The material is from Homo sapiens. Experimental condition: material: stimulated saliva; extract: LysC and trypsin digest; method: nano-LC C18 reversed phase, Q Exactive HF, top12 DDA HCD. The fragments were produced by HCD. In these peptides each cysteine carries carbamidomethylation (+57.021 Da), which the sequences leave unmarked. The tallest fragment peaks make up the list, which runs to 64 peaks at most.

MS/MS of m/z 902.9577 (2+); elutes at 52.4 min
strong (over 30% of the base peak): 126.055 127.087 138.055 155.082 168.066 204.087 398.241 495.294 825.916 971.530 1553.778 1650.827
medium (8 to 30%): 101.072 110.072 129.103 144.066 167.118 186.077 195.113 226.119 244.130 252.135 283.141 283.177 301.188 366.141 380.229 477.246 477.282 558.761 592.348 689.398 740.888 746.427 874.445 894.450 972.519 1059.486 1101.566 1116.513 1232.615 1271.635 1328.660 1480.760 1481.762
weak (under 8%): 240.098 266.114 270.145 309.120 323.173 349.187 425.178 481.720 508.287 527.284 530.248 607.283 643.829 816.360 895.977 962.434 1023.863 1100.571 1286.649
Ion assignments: 301.188 = y3, 398.241 = y4, 495.294 = y5, 592.348 = y6, 689.398 = y7, 746.427 = y8, 971.530 = y10, 1100.571 = y11, 1271.635 = y13, 1328.660 = y14, 1553.778 = y16, 1650.827 = y17, 825.916 = y17 2+, 874.445 = y18 2+, 155.082 = b2, 252.135 = b3, 349.187 = b4, 477.246 = b5, 1059.486 = b11, 1116.513 = b12, 129.103 = y1-H2O, 283.177 = y3-H2O, 380.229 = y4-H2O, 816.360 = b9-H2O, 127.087 = a2, 167.118 = int PP-CO, 195.113 = int PP, 226.119 = int PQ, 283.141 = int PQG, 323.173 = int PPQ, 101.072 = imm(Q)
Proposed peptide: GPPPQGGNQ(deam)PQGPPPPPGK
Certainty: toss-up
Also possible: GPPPQGGNQPQ(deam)GPPPPPGK - long shot; GPPPQGGN(deam)QPQGPPPPPGK - long shot
These differ only in where the modification sits.
Precursor neutral mass: 1803.901 Da